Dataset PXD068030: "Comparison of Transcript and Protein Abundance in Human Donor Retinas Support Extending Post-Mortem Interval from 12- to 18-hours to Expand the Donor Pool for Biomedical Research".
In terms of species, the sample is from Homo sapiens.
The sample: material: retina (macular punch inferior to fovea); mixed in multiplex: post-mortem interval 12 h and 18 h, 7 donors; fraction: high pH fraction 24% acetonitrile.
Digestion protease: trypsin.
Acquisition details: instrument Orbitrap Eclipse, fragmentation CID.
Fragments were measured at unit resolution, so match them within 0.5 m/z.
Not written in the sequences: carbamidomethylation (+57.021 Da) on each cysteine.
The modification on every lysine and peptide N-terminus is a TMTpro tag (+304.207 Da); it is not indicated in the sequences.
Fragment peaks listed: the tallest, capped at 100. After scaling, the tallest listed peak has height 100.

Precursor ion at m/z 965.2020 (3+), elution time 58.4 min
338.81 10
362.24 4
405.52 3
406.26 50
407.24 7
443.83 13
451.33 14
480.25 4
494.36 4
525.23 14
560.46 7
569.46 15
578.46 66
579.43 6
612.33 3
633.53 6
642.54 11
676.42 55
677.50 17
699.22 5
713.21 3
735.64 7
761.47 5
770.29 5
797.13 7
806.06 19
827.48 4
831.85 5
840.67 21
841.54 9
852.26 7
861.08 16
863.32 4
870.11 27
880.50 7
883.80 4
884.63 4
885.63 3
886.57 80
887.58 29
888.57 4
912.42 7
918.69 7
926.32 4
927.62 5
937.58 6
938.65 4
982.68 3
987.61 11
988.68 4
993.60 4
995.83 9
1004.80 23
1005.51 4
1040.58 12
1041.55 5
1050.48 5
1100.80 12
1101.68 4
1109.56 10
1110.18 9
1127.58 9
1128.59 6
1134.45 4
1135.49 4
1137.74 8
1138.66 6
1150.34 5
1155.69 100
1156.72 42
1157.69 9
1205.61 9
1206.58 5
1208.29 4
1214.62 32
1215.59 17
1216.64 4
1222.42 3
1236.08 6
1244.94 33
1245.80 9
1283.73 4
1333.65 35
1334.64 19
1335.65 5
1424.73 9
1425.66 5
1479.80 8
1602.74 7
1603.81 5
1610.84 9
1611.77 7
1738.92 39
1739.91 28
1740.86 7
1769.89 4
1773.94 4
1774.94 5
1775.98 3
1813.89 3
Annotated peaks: 451.33 (y1 +K) | 676.42 (y3 +PQ) | 338.81 (y3^2+) | 886.57 (y5 +PL) | 443.83 (y5^2+) | 987.61 (y6 +T) | 494.36 (y6^2+) | 1155.69 (y8 +PA) | 578.46 (y8^2+) | 1283.73 (y9 +Q) | 642.54 (y9^2+) | 735.64 (y11^2+ +DA) | 840.67 (y13^2+ +PI) | 927.62 (y15^2+ +SS) | 1244.94 (y22^2+) | 406.26 (b1 +T) | 560.46 (b3 +PG) | 912.42 (b7) | 1040.58 (b8 +Q) | 1127.58 (b9 +S) | 1214.62 (b10 +S) | 1424.73 (b12 +PI) | 1610.84 (b14 +DA) | 806.06 (b14^2+) | 1738.92 (b15 +Q) | 870.11 (b15^2+) | 1004.80 (b18^2+ +PAT) | 1137.74 (y8-H2O) | 761.47 (b13-H2O^2+) | 861.08 (b15-H2O^2+) | 1100.80 (b20-H2O^2+) | 1109.56 (b9-H2O or b20^2+) | 407.24 (b1 isotope) | 677.50 (y3 isotope) | 887.58 (y5 isotope) | 988.68 (y6 isotope) | 1041.55 (b8 isotope) | 1128.59 (b9 isotope) | 1156.72 (y8 isotope) | 1215.59 (b10 isotope) | 1425.66 (b12 isotope) | 1611.77 (b14 isotope) | 1739.91 (b15 isotope)
Interpretation: TPGPPSAQSSPIDAQPATPLPQK
ID confidence: almost certain, 99%
Modifications: only the fixed ones
Calculated mass: 2892.5842 Da
Intensity explained: 72%
Cleavages seen: 13 of 22
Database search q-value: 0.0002
From protein: Synaptojanin-1 (SYNJ1, O43426)
Taxon: Homo sapiens
Observed mass: 2892.584 Da
Stretches of unproven order: P2-G3, P4-A7, P11-I12, D13-A14, P16-A17, P19-L20, P21-Q22